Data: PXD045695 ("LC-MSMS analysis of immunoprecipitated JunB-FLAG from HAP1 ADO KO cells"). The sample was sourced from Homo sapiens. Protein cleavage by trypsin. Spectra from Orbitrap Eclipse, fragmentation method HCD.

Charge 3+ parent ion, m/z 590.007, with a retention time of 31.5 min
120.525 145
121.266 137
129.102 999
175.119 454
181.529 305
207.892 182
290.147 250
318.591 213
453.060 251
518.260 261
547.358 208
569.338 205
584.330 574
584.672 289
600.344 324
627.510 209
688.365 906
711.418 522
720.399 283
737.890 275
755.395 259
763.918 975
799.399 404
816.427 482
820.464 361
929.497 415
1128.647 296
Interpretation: KIAQQAAKLQGIDLDR
ID confidence: secure, 99%
Other contenders: none found
Modified residues: none | Cleavages seen: 11 of 15 | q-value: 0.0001 | Species: Homo sapiens | Measured neutral mass: 1766.999 Da | Residues the ladder does not order: A3-Q5, G11-I12, D13-L14
Fragment ions:
- 175.119: y1
- 290.147: y2
- 518.260: y4
- 569.338: b5
- 584.330: parent-17(3+)
- 600.344: y11(2+)
- 688.365: y6
- 711.418: b7
- 755.395: y14-17(2+)
- 763.918: y14(2+)
- 799.399: y7-17
- 816.427: y7
- 820.464: y15(2+)
- 929.497: y8
- 1128.647: y10